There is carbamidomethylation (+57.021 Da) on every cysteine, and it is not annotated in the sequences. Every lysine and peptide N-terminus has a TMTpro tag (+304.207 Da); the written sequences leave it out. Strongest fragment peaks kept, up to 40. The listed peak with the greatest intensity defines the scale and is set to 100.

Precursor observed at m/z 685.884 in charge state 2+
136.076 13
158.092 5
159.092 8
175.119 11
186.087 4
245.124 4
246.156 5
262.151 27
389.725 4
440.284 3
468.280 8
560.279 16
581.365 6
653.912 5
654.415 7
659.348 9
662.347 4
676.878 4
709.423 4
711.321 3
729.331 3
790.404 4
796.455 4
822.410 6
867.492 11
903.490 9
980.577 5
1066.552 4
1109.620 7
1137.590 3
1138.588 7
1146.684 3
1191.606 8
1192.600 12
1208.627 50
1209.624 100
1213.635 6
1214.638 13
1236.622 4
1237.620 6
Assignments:
* 262.151 = y2
* 136.076 = imm(Y)
* 175.119 = y1
* 867.492 = b5
* 903.490 = y8
* 468.280 = b1
* 1109.620 = b7
* 581.365 = b2
* 158.092 = y1-NH3
* 980.577 = b6
* 796.455 = b4
* 790.404 = y7
* 709.423 = b3
* 245.124 = y2-NH3
* 662.347 = y6
* 676.878 = precursor-H2O++
* 440.284 = a1
Putative peptide: YLQSAIESR - confident, 99%
Modified residues: only the fixed ones
Intensity explained: 31%
Species: Mus musculus
Measured neutral mass: 1369.753 Da
Termini: one end was not made by the enzyme

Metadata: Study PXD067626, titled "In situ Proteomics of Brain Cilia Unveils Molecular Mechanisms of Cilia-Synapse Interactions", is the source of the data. Sample from Mus musculus. Proximity biotinylation with an Arl13b-TurboID knock-in mouse was used to map the proteome of primary cilia in brain and compare it with kidney cilia. Streptavidin-enriched biotinylated proteins from TurboID and control tissues were quantified by multiplexed TMTpro proteomics after high-pH fractionation. Conditions of this sample: extract: streptavidin-enriched biotinylated proteins; fraction: fraction 5. Proteins were digested with trypsin. Fragmentation mode: HCD.